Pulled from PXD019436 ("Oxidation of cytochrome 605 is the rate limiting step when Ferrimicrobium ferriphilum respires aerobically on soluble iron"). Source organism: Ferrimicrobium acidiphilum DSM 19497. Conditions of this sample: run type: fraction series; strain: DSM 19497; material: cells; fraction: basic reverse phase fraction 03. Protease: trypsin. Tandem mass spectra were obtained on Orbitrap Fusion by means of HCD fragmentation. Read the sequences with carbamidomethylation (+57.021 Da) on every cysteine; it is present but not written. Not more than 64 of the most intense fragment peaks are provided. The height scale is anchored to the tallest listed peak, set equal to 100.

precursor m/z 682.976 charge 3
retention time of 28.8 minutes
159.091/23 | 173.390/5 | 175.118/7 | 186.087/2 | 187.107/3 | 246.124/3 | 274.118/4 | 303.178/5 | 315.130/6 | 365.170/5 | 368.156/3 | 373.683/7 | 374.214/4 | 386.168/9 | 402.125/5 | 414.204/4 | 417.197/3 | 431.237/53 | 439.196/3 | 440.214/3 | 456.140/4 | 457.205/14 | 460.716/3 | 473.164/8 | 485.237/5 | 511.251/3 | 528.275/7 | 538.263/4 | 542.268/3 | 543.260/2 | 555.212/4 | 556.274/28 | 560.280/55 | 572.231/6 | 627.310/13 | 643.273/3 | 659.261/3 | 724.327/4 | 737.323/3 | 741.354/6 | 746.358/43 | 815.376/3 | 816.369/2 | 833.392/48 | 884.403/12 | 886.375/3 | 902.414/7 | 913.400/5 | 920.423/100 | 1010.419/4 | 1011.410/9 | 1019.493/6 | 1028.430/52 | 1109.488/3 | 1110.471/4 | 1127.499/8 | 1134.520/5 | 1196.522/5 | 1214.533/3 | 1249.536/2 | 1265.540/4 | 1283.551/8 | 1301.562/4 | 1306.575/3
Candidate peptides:
1. AAGGEAVANGDDVSSWEGAQR (confidence 0.99)
Modified residues: none | Bonds covered: 16 of 20 | Protein match: Putative short-chain type dehydrogenase/reductase (FEAC_14920, A0A0D8FTW6) | Location: 62-82 | Organism: Ferrimicrobium acidiphilum | Residues whose order the peaks leave open: A1-E5
Interpreted peaks: [(159.091, "imm(W)"), (175.118, "y1"), (186.087, "int AN"), (187.107, "int VS"), (246.124, "int SW-CO"), (274.118, "int SW"), (303.178, "y2"), (315.130, "int AGGE"), (365.170, "y6-NH3 2+"), (368.156, "b5-H2O"), (373.683, "y6 2+"), (374.214, "y3"), (386.168, "b5"), (402.125, "int NGDD"), (417.197, "y7 2+"), (431.237, "y4"), (439.196, "b6-H2O"), (457.205, "b6"), (460.716, "y8 2+"), (528.275, "a7"), (538.263, "b7-H2O"), (542.268, "y5-H2O"), (556.274, "b7"), (560.280, "y5"), (627.310, "b8"), (724.327, "b9-NH3"), (737.323, "y14-H2O 2+"), (741.354, "b9"), (746.358, "y6"), (815.376, "y7-H2O"), (816.369, "y7-NH3"), (833.392, "y7"), (902.414, "y8-H2O"), (913.400, "b11"), (920.423, "y8"), (1010.419, "b12-H2O"), (1011.410, "b12-NH3"), (1019.493, "y9"), (1028.430, "b12"), (1109.488, "b13-H2O"), (1110.471, "b13-NH3"), (1127.499, "b13"), (1134.520, "y10"), (1196.522, "b14-H2O"), (1214.533, "b14"), (1249.536, "y11"), (1283.551, "b15-H2O"), (1301.562, "b15"), (1306.575, "y12")]